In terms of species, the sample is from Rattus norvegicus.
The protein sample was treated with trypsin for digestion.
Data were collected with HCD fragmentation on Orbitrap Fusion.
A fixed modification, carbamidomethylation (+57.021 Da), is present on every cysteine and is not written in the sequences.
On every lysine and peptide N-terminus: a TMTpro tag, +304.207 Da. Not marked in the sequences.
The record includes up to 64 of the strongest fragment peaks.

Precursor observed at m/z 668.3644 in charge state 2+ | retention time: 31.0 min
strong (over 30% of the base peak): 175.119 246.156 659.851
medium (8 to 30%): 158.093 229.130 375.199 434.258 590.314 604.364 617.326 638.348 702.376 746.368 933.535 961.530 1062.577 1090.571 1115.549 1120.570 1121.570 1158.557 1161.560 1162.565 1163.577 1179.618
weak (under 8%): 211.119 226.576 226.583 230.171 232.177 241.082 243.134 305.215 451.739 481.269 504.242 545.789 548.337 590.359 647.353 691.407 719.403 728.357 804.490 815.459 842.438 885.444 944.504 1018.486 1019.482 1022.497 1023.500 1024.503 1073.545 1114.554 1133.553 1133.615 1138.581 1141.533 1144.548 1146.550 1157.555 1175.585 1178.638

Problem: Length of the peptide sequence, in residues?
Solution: A total of 8 residues.

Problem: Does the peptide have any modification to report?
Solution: No modification to report.

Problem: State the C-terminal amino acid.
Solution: R, that is, arginine.

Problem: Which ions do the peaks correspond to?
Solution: y1 +R (175.119) | y2 +A (246.156) | y3 +E (375.199) | y4 +E (504.242) | y5 +L (617.326) | y6 +E (746.368) | y7 2+ +R (451.739) | b1 +E (434.258) | b2 +R (590.359) | b3 +E (719.403) | b5 +LE (961.530) | b5 2+ (481.269) | b6 +E (1090.571) | b6 2+ (545.789) | y1-NH3 (158.093) | y2-NH3 (229.130) | y6-H2O (728.357) | y7-NH3 (885.444) | b3-NH3 (702.376) | b4-NH3 (815.459) | b5-NH3 (944.504) | b6-NH3 (1073.545) | a3 (691.407) | a5 (933.535) | a6 (1062.577) | parent-NH3 2+ (659.851) | internal EL (243.134) | intact tag (305.215)

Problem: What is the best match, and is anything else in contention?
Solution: ERELEEAR, 0.99

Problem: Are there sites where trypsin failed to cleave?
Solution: Cleavage was missed after R2, for a total of 1.

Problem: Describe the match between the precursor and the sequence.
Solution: theoretical_mz=668.3630; error=+2.1 ppm.

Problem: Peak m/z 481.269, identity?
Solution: m/z 481.269: b5 2+, the first 5 residues (ERELE), charge 2+.